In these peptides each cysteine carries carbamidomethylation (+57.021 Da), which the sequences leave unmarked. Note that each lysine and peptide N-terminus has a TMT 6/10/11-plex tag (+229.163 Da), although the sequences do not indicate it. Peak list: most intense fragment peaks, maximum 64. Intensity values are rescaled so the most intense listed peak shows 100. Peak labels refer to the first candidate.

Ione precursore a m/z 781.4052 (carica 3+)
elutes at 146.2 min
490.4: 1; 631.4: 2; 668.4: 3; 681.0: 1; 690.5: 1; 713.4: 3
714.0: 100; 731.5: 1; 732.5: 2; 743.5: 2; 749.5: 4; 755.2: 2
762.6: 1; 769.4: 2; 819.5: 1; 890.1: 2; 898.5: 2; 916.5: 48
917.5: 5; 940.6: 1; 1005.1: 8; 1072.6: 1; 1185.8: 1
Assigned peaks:
  916.5 y8
  714.0 b8^2
  1005.1 b14^2
  917.5 y8 iso1
Sequence: IM(ox)YDLTSKPPGTTEWE, very strong
Molecular formula: C100[13C]8H166N20[15N]2O33S
Matched intensity: 83%
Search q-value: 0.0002
Residues the ladder does not order: I1-K8, P9-E14, W15-E16

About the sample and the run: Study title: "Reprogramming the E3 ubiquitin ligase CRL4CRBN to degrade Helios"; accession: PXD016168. The analysed material came from Homo sapiens. The sample: run type: fraction series; strain: Jurkat; material: cells; health: T-cell acute lymphoblastic leukemia cell line; time: 4 hours; tmt channels: vehicle (DMSO) x3, ALV1 1 µM, ALV2 1 µM; fraction: 17. The peptides result from digestion with trypsin. Instrument: Orbitrap Fusion Lumos; fragmentation: CID. Fragment m/z values are accurate only to about 0.5.